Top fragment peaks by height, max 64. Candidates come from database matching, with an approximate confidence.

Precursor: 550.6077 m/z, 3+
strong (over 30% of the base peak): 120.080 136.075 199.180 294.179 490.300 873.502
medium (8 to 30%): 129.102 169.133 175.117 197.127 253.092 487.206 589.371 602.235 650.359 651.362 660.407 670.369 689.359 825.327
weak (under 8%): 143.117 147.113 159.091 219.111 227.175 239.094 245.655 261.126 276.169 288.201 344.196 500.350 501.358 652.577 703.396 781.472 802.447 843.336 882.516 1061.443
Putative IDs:
#1 YWHDPGSFAVPVFK - 99%
Modified residues: none
Molecular formula: C82H108N18O19
Explained intensity: 68%
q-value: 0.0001
Taxon: Saccharomyces cerevisiae
Order taken from the database: Y1-H3, P5-S7
Fragment matches:
mz,ion
147.113,y1
294.179,y2
197.127,y3^2+
490.300,y4
245.655,y4^2+
589.371,y5
660.407,y6
487.206,b3
602.235,b4
843.336,b7
1061.443,b9
129.102,y1-H2O
276.169,y2-H2O
825.327,b7-H2O
219.111,int FA
253.092,int HD
344.196,int PVF
120.080,immonium F
136.075,immonium Y
159.091,immonium W

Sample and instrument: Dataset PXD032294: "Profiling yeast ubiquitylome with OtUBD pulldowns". The sample was prepared from Saccharomyces cerevisiae. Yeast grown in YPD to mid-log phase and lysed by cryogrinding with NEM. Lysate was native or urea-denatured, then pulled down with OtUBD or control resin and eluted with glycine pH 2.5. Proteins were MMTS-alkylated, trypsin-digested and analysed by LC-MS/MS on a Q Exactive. Conditions of this sample: material: whole cell lysate, affinity pulldown eluate; medium: YPD; time: mid-exponential phase. The sample was digested using trypsin. Mass spectrometer: Q Exactive.